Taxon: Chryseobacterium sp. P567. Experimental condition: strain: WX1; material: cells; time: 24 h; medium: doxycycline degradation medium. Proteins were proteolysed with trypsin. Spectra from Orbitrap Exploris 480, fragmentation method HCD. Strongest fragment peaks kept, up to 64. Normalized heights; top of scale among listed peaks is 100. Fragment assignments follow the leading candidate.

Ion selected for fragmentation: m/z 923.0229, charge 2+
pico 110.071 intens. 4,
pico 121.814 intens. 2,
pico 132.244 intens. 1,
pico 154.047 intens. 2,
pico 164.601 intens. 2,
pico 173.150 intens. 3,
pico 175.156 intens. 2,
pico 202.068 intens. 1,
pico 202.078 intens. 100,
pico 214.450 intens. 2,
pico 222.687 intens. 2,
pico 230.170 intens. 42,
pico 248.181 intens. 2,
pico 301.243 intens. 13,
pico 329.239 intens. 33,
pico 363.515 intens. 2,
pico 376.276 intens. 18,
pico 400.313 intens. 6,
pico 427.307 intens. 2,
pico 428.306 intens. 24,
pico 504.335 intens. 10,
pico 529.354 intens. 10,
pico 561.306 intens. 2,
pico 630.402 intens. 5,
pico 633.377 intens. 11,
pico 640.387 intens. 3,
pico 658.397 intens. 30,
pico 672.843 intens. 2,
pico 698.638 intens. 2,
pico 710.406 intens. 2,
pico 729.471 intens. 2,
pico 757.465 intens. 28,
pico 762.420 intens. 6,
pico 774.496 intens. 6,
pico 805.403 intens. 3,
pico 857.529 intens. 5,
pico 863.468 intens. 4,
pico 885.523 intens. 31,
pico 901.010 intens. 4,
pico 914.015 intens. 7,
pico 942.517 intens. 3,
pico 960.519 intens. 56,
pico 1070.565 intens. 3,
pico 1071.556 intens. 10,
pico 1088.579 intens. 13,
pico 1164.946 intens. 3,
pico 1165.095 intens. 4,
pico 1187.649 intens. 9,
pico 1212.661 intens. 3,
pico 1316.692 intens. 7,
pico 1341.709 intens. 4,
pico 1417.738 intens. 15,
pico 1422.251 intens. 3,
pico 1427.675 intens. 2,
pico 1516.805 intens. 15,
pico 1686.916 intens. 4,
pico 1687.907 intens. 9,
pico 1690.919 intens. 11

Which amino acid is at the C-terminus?
The residue is lysine (K).

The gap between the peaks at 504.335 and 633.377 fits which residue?
The difference is 129.042, which corresponds to glutamate (E), residue mass 129.043.

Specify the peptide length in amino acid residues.
12 residues long.

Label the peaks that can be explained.
- 230.170: whole tag
- 301.243: a1
- 329.239: b1
- 376.276: y1
- 400.313: a2
- 428.306: b2
- 504.335: y2
- 529.354: b3
- 630.402: a4
- 633.377: y3
- 640.387: b4-H2O
- 658.397: b4
- 729.471: a5
- 757.465: b5
- 762.420: y4
- 857.529: a6
- 863.468: y5
- 885.523: b6
- 914.015: prec-H2O²⁺
- 942.517: y6-H2O
- 960.519: y6
- 1070.565: y7-H2O
- 1071.556: y7-NH3
- 1088.579: y7
- 1187.649: y8
- 1212.661: b9
- 1316.692: y9
- 1341.709: b10
- 1417.738: y10
- 1516.805: y11

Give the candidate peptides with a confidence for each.
[+229.1629]-VVTEVQPTEEQK[+229.1629] (0.99)

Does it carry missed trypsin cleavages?
No site was missed.

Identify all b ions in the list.
b1, b2, b3, b4, b5, b6, b9 and b10.

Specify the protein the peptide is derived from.
Bifunctional purine biosynthesis protein PurH (purH, A0A411DM61, Chryseobacterium indologenes), residues 381 to 392.

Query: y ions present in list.
y1, y2, y3, y4, y5, y6, y7, y8, y9, y10 and y11.